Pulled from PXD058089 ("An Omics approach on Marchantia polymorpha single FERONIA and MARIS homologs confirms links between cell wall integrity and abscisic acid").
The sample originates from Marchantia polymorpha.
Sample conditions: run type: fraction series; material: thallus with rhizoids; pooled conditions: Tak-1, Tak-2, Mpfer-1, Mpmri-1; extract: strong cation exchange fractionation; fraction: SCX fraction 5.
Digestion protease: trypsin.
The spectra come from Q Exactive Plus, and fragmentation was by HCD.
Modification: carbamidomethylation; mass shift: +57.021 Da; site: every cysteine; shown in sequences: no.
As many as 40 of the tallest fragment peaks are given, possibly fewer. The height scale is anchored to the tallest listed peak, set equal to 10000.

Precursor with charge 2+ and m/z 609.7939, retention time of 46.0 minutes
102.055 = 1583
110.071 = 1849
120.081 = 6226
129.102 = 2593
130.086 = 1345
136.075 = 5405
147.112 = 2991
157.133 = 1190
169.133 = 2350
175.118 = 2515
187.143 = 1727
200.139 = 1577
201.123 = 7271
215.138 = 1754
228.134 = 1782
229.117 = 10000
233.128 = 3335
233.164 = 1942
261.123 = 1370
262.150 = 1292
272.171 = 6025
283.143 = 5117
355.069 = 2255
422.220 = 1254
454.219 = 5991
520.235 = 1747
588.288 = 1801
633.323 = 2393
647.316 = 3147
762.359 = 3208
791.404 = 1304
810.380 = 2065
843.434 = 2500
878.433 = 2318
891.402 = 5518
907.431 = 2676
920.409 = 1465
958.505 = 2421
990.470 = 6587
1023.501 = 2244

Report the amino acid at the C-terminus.
R, arginine.

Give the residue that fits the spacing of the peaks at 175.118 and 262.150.
The distance between the peaks is 87.032, which fits the residue mass of serine (S), 87.032.

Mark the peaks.
y1 +R (175.12), y2 +S (262.15), y4 +EE (520.24), y5 +I (633.32), y6 +E (762.36), y7 +E (891.40), y8 +V (990.47), b2 +VE (229.12), b7-H2O (810.38), a2 (201.12), imm E (102.06)

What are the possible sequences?
VEVEEIEESR (firm)

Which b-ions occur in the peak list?
b2.